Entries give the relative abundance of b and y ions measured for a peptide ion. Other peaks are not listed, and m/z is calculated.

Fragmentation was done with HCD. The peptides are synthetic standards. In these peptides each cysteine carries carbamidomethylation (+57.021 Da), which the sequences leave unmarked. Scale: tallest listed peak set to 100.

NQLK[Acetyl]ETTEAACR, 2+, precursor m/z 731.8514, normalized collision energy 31
    175.119;7 = y1
    243.109;84 = b2
    335.150;9 = y2
    356.193;37 = b3
    406.187;12 = y3
    477.224;24 = y4
    526.298;9 = b4
    554.259;5 = y9^2
    606.266;15 = y5
    610.801;3 = y10^2
    655.341;3 = b5
    707.314;26 = y6
    808.362;60 = y7
    937.404;100 = y8
    1107.510;95 = y9
    1220.594;64 = y10

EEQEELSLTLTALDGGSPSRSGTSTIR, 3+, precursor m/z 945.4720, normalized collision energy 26
    175.119;3 = y1
    259.092;12 = b2
    387.151;17 = b3
    516.194;6 = b4
    531.289;3 = y10^2
    574.805;2 = y11^2
    631.826;35 = y13^2
    645.236;8 = b5
    689.339;9 = y14^2
    745.882;11 = y15^2
    758.320;5 = b6
    781.400;18 = y16^2
    831.924;33 = y17^2
    845.352;3 = b7
    888.466;30 = y18^2
    938.990;75 = y19^2
    995.532;43 = y20^2
    1039.048;100 = y21^2
    1059.484;2 = b9
    1095.590;54 = y22^2
    1160.111;30 = y23^2
    1224.632;22 = y24^2
    1262.645;3 = y13
    1288.662;6 = y25^2

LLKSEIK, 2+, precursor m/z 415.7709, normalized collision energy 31
    147.113;42 = y1
    227.175;14 = b2
    260.197;26 = y2
    302.687;12 = y5^2
    355.270;2 = b3
    359.229;20 = y6^2
    389.239;9 = y3
    442.302;3 = b4
    476.271;55 = y4
    571.345;16 = b5
    604.366;100 = y5
    684.429;5 = b6
    717.451;46 = y6

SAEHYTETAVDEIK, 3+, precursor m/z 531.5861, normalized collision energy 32
    147.113;21 = y1
    159.076;18 = b2
    260.197;44 = y2
    288.119;2 = b3
    302.171;7 = y5^2
    337.690;2 = y6^2
    345.148;6 = b6^2
    388.213;3 = y7^2
    389.239;15 = y3
    409.669;4 = b7^2
    425.178;22 = b4
    460.193;8 = b8^2
    495.712;2 = b9^2
    504.266;80 = y4
    588.241;27 = b5
    603.335;100 = y5
    653.320;4 = y11^2
    674.372;63 = y6
    689.289;29 = b6
    717.841;3 = y12^2
    753.360;2 = y13^2
    775.420;38 = y7
    818.332;31 = b7
    904.462;5 = y8
    919.379;12 = b8
    990.416;7 = b9
    1005.510;4 = y9
    1168.573;4 = y10